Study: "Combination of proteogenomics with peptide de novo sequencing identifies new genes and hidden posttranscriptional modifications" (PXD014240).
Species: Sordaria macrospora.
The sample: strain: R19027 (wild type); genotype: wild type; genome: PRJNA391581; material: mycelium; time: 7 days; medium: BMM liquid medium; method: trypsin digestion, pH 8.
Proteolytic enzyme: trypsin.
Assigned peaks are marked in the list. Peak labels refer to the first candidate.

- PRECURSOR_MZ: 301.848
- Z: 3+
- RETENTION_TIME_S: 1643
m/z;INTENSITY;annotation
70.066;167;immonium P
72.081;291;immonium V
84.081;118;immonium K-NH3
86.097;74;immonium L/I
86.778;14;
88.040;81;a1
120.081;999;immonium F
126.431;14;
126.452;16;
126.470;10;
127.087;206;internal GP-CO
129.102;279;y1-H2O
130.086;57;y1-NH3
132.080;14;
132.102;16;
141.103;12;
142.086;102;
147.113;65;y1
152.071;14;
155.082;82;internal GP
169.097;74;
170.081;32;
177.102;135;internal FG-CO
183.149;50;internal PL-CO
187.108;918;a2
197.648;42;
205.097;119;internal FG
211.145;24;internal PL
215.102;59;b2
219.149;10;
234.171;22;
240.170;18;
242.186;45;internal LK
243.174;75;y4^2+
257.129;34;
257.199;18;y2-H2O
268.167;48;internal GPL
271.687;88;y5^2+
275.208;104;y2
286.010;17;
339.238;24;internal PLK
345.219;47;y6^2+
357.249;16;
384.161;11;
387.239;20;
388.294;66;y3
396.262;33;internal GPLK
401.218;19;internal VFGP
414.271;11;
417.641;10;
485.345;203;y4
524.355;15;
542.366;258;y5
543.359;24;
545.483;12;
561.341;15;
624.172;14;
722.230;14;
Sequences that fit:
- DVFGPLKK, firm
PTMs: none | Molecular formula: C43H70N10O11 | Calculated mass: 902.5226 Da | Intensity explained: 88% | Bonds covered: 6 of 7 | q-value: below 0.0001 | Protein match: Scavenger mRNA decapping enzyme (SMACR_07057, A0A8S8ZF18) | Residues: 311-318 | Taxon: Sordaria macrospora | Precursor neutral mass: 902.522 Da